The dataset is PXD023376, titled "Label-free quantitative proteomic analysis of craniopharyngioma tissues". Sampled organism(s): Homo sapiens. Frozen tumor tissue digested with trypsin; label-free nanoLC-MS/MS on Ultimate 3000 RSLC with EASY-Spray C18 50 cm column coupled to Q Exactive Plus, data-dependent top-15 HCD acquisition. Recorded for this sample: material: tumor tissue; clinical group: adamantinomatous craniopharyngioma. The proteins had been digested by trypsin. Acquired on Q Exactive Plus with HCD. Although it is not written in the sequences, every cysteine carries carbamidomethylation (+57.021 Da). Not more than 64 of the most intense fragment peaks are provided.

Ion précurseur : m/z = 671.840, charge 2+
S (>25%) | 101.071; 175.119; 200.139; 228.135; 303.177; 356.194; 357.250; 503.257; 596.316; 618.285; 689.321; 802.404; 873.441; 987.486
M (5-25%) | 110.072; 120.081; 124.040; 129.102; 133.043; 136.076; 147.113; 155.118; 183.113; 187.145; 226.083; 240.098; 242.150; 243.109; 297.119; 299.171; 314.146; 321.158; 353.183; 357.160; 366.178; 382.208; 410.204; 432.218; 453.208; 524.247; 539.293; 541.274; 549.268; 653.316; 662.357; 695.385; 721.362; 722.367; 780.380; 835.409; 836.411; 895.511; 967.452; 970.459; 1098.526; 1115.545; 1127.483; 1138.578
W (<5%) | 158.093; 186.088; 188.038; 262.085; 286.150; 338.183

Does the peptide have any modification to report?
None.

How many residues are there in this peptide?
12 amino acid residues.

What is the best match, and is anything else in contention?
1. NLQNAIADAEQR - 0.99

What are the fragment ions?
  175.12 y1+
  303.18 y2+
  432.22 y3+
  503.26 y4+
  618.29 y5+
  689.32 y6+
  802.40 y7+
  873.44 y8+
  987.49 y9+
  1115.55 y10+
  228.14 b2+
  356.19 b3+
  541.27 b5+
  158.09 y1-NH3+
  286.15 y2-NH3+
  970.46 y9-NH3+
  1098.53 y10-NH3+
  549.27 y10-H2O++
  338.18 b3-H2O+
  453.21 b4-NH3+
  524.25 b5-NH3+
  200.14 a2+
  186.09 internal NA
  242.15 internal LQ
  243.11 internal QN
  299.17 internal NAI
  314.15 internal QNA
  101.07 imm Q